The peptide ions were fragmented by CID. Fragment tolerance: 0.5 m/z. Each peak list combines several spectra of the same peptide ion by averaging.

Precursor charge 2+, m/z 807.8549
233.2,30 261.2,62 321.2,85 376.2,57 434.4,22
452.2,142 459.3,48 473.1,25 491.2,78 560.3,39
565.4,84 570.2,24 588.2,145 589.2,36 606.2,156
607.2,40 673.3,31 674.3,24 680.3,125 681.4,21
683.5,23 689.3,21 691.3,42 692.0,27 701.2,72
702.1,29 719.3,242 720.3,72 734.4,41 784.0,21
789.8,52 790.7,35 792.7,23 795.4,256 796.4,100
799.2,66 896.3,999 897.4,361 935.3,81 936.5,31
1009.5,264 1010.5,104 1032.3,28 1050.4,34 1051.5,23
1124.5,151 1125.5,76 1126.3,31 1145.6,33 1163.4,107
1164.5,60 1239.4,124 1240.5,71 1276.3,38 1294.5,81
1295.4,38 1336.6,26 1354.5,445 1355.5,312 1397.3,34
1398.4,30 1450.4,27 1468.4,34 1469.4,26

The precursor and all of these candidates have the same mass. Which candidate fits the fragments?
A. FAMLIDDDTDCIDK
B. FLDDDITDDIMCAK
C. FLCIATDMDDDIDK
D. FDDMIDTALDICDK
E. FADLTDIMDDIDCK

Final answer: B, FLDDDITDDIMCAK. A count of matched b and y ions gives 4 for A, 22 for B, 9 for C, 2 for D and 2 for E.

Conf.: confident, 99%
Fragment matches: 321.2 y3, 452.2 y4, 565.4 y5, 680.3 y6, 795.4 y7, 896.3 y8, 1009.5 y9, 1124.5 y10, 1239.4 y11, 1354.5 y12, 734.4 y13++, 261.2 b2, 376.2 b3, 491.2 b4, 606.2 b5, 719.3 b6, 935.3 b8, 1050.4 b9, 1163.4 b10, 1294.5 b11, 1336.6 y12-H2O, 473.1 b4-H2O, 588.2 b5-H2O, 701.2 b6-H2O, 1032.3 b9-H2O, 1145.6 b10-H2O, 233.2 a2, 691.3 a6, 607.2 b5 iso1, 681.4 y6 iso1, 702.1 b6-H2O iso1, 720.3 b6 iso1, 796.4 y7 iso1, 897.4 y8 iso1, 1010.5 y9 iso1, 1051.5 b9 iso1, 1125.5 y10 iso1, 1164.5 b10 iso1, 1240.5 y11 iso1, 1295.4 b11 iso1, 1355.5 y12 iso1